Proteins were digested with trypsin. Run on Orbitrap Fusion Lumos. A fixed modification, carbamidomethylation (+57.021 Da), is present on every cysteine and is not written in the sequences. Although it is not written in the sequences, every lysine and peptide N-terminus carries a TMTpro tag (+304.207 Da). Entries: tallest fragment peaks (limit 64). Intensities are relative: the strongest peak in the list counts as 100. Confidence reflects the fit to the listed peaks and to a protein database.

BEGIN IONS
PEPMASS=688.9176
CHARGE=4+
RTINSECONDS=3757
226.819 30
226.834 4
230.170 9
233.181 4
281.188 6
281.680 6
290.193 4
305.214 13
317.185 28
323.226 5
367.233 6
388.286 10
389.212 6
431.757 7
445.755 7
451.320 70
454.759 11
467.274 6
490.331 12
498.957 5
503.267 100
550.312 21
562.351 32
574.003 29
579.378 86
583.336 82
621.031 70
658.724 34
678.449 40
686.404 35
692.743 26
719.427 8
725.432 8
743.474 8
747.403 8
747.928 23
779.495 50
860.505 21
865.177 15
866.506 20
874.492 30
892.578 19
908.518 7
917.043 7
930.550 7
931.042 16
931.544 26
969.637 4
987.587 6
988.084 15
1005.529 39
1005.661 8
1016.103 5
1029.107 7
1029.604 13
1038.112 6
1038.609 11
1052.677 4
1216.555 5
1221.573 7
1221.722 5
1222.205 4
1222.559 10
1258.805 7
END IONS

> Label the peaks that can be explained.
- y1 +K, 451.320
- y2 +Q, 579.378
- y2 2+, 290.193
- y3 +V, 678.449
- y4 +T, 779.495
- y5 +L, 892.578
- y6 +I, 1005.661
- y9 +PGV, 1258.805
- b3 2+ +RGD, 317.185
- b5 2+ +GS, 389.212
- b6 2+ +I, 445.755
- b7 +N[+0.9840], 1005.529
- b7 2+, 503.267
- b9 2+ +GK, 747.928
- b9 3+, 498.957
- b11 3+ +PG, 550.312
- b12 2+ +V, 874.492
- b12 3+, 583.336
- b13 2+ +I, 931.042
- b13 3+, 621.031
- b14 2+ +L, 987.587
- b14 3+, 658.724
- b15 2+ +T, 1038.112
- b16 3+ +V, 725.432
- y2-NH3, 562.351
- y2-NH3 2+, 281.680
- b15-H2O 2+, 1029.107
- b15-NH3 2+, 1029.604
- internal PGVI, 367.233
- internal GK, 490.331
- tag ion, 305.214
- b13 2+ iso1, 931.544
- b15 2+ iso1, 1038.609

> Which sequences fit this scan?
RGDGSIN[+0.9840]GKPGVILTVQK
ID confidence: almost certain, 98%

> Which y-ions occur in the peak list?
y1, y2, y3, y4, y5, y6 and y9.

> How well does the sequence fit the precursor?
The calculated m/z is 688.9180, so the error is -0.6 ppm.

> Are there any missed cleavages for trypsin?
1, on the C-terminal side of R1.

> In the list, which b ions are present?
b3, b5, b6, b7, b9, b11, b12, b13, b14, b15 and b16.